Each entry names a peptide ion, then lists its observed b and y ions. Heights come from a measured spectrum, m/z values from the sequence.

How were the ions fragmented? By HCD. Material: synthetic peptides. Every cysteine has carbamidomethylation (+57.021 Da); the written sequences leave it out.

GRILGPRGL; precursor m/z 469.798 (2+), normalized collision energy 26
132.1019	17	y1
189.1234	20	y2
214.1299	34	b2
327.2139	9	b3
375.7403	100	b7^2+
404.2510	37	b8^2+
440.2980	37	b4
442.2773	14	y4
497.3195	23	b5
499.2987	83	y5
594.3722	6	b6
612.3828	60	y6
725.4669	94	y7
807.4948	6	b8

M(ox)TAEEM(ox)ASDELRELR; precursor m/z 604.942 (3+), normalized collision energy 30
175.1190	16	y1
249.0903	39	b2
288.2030	22	y2
320.1275	7	b3
343.7190	5	y5^2+
408.2403	17	y6^2+
417.2456	7	y3
449.1701	3	b4
465.7538	3	y7^2+
509.2698	14	y8^2+
544.7884	34	y9^2+
618.3061	32	y10^2+
682.8274	52	y11^2+
747.3486	72	y12^2+
782.8672	100	y13^2+
815.4734	3	y6
833.3911	30	y14^2+

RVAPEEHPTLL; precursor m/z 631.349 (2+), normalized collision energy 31
245.1860	9	y2
327.2139	4	b3
346.2336	2	y3
410.2090	38	b7^2+
443.2864	33	y4
458.7354	8	b8^2+
509.2592	49	b9^2+
553.3093	12	b5
565.8013	21	b10^2+
580.3453	2	y5
682.3519	38	b6
709.3879	1	y6
819.4108	100	b7
935.4833	3	y8